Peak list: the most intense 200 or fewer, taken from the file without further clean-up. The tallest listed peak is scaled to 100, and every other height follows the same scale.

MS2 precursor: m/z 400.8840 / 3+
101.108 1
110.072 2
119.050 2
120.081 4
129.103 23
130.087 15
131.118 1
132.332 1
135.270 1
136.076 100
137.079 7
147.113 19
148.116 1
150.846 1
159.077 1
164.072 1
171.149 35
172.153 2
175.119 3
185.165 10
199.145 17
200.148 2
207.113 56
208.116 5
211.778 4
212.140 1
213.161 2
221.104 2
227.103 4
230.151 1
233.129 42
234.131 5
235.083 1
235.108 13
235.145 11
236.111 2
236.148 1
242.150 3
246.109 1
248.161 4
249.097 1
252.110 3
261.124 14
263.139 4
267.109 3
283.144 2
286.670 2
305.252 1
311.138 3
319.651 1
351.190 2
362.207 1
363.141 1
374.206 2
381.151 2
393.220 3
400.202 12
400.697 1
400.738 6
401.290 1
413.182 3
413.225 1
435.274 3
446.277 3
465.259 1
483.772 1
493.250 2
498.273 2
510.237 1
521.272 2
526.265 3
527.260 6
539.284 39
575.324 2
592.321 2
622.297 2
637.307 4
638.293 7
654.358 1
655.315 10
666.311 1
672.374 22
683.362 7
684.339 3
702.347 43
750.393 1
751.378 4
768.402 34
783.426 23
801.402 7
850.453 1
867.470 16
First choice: AYVVLQNHEK
Match confidence: confident, 99%
Formula: C54H85N15O16
Monoisotopic mass: 1199.6299 Da
Mass error: +0.2 ppm
Cleavages seen: 7 of 9
Species: Bacillus subtilis
Precursor neutral mass: 1199.630 Da
Stretches of unproven order: A1-Y2, H8-E9
Peaks accounted for:
- immonium K, 101.108
- immonium H, 110.072
- y1-H2O, 129.103
- y1-NH3, 130.087
- immonium Y, 136.076
- immonium Y isotope, 137.079
- y1, 147.113
- y1 isotope, 148.116
- internal VV-CO, 171.149
- internal VV-CO isotope, 172.153
- internal VL-CO, 185.165
- internal VV, 199.145
- internal VV isotope, 200.148
- y3++, 207.113
- internal VL, 213.161
- b2, 235.108
- internal YV-CO, 235.145
- b2 isotope, 236.111
- internal YV-CO isotope, 236.148
- internal LQ, 242.150
- internal HE-H2O, 249.097
- internal NH, 252.110
- internal YV, 263.139
- internal HE, 267.109
- y5-NH3++, 319.651
- internal YVV, 362.207
- internal NHE-H2O, 363.141
- internal NHE, 381.151
- y8++, 483.772
- internal LQNH, 493.250
- y4, 527.260
- y5-H2O, 637.307
- y5-NH3, 638.293
- y5, 655.315
- y6-H2O, 750.393
- y6-NH3, 751.378
- y6, 768.402
- y7, 867.470

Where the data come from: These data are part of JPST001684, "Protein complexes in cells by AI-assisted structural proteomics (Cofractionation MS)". Organism: Bacillus subtilis subsp. subtilis str. 168. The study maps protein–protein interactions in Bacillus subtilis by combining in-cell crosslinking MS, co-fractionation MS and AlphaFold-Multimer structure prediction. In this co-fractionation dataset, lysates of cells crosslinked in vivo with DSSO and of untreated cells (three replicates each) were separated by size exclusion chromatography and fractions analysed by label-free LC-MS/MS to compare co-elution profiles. Sample conditions: strain: 168. enzyme=trypsin. Tandem mass spectra were obtained on Q Exactive.